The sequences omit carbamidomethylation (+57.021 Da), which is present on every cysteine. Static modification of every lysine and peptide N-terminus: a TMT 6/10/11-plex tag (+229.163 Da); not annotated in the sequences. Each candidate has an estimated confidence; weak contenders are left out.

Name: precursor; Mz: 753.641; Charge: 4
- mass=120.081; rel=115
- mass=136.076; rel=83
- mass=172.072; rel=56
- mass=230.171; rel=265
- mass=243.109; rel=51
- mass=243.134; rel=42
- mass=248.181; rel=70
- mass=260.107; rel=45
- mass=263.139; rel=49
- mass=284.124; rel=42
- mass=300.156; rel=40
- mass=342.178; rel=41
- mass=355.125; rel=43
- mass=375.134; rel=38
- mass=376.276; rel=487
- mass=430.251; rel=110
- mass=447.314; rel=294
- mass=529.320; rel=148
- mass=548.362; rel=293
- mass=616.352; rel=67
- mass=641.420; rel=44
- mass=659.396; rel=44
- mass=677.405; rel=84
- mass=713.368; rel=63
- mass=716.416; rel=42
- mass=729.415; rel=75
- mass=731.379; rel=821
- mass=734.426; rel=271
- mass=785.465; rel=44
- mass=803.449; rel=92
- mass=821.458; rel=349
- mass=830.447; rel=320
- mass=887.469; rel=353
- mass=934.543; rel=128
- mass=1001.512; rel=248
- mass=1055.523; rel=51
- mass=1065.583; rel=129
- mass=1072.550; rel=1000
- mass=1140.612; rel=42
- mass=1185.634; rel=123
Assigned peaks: 172.072: internal-GN; 230.171: tag ion; 243.109: internal-GNA; 243.134: internal-LE; 260.107: internal-CV; 300.156: internal-LEG; 342.178: internal-VGNA; 375.134: internal-DCV; 376.276: y1; 430.251: b2; 447.314: y2; 529.320: b3; 548.362: y3; 616.352: b4; 659.396: y4-H2O; 677.405: y4; 713.368: b5-H2O; 716.416: y5-H2O; 731.379: b5; 734.426: y5; 803.449: y6-H2O; 821.458: y6; 830.447: b6; 887.469: b7; 934.543: y7; 1001.512: b8; 1055.523: b9-NH3; 1072.550: b9; 1185.634: b10
Peptide candidates:
#1 AEVSDVGNAILEGADCVM[Oxidation]LSGETAK with an M+1 precursor 0.90
PTMs: oxidation on M18; Monoisotopic mass: 3009.5040 Da; Cleavages seen: 16 of 24; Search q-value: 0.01

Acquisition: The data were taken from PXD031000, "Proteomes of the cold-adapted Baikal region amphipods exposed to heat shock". Recorded for this sample: organism: Eulimnogammarus verrucosus; material: whole body; mixed conditions: heat shock (24.6 °C, 24 h), control 6 °C before and after exposition, pooled reference. Proteins were digested with trypsin. Acquired on Q Exactive. Fragments with a clear isotope pattern were recalculated as singly charged ions.